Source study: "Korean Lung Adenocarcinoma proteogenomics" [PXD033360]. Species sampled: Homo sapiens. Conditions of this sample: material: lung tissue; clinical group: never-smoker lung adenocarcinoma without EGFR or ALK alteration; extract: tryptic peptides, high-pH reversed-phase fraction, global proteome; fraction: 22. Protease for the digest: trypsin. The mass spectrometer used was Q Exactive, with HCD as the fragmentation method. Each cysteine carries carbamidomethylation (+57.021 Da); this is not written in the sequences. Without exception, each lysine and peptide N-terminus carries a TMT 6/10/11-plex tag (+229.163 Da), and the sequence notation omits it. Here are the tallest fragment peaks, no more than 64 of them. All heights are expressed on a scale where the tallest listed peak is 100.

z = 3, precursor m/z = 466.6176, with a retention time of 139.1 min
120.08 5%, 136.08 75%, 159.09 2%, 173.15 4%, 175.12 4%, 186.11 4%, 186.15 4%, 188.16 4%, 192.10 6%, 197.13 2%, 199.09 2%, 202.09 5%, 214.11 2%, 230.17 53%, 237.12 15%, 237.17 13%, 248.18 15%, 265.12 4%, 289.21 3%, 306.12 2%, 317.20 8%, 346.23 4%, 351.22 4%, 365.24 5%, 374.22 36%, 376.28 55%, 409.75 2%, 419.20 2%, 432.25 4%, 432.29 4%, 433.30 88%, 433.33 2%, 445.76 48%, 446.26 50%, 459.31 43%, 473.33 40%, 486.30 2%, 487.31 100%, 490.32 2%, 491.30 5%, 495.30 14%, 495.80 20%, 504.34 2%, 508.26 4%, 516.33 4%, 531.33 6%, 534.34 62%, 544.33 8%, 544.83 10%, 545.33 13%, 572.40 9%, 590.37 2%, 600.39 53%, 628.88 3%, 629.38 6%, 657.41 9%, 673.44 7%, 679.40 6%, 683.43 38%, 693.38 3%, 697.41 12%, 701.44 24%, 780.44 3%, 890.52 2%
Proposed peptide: SGLLTYTGK
Confidence: 99%
PTMs: only the fixed ones; Calculated mass: 1396.8332 Da; Precursor mass error: -1.6 ppm; Intensity explained: 67%; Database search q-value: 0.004; Protein's organism: Homo sapiens; Measured neutral mass: 1396.831 Da; Specificity: one end was not made by the enzyme; Order not shown by the fragments: none
Peak labels: imm Y (136.08) | intact tag (230.17) | internal TY-CO (237.12) | internal TY (265.12) | a1 (289.21) | b1 (317.20) | a2 (346.23) | b2 (374.22) | y1 (376.28) | y2 (433.30) | a3 (459.31) | b3 (487.31) | y3-H2O (516.33) | y3 (534.34) | a4 (572.40) | b4 (600.39) | a5 (673.44) | y4-H2O (679.40) | b5-H2O (683.43) | y4 (697.41) | b5 (701.44) | y5-H2O (780.44)